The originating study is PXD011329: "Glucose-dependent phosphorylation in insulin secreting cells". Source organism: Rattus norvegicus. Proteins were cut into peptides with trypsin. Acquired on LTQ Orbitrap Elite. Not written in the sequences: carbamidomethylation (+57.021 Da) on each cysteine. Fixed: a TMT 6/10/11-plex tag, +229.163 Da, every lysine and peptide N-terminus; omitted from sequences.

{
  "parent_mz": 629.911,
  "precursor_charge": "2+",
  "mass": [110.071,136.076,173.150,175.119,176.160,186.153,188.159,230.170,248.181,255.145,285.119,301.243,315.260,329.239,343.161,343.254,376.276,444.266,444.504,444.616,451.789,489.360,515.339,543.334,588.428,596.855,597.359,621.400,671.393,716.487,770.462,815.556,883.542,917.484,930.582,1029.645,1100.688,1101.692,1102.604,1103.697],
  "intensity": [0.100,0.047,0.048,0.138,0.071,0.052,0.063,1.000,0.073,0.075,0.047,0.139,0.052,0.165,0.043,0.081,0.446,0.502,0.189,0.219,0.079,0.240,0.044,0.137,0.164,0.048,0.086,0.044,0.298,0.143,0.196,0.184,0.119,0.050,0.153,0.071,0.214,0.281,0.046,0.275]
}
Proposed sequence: VDVQVLK
Est. probability: 0.99
Alternatives: none found
Formula: C52[13C]8H105N11[15N]2O15
Calculated mass: 1257.8062 Da
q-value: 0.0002
Precursor neutral mass: 1257.807 Da
Stretches of unproven order: none
Identified fragments: cleaved tag at 230.170 | b2 at 444.266 | y1 at 376.276 | b4 at 671.393 | y2 at 489.360 | b5 at 770.462 | y5 at 815.556 | b1 at 329.239 | y3 at 588.428 | y6 at 930.582 | y4 at 716.487 | a1 at 301.243 | b3 at 543.334 | b6 at 883.542 | a3 at 515.339 | prec-NH3++ at 621.400 | int. DVQ at 343.161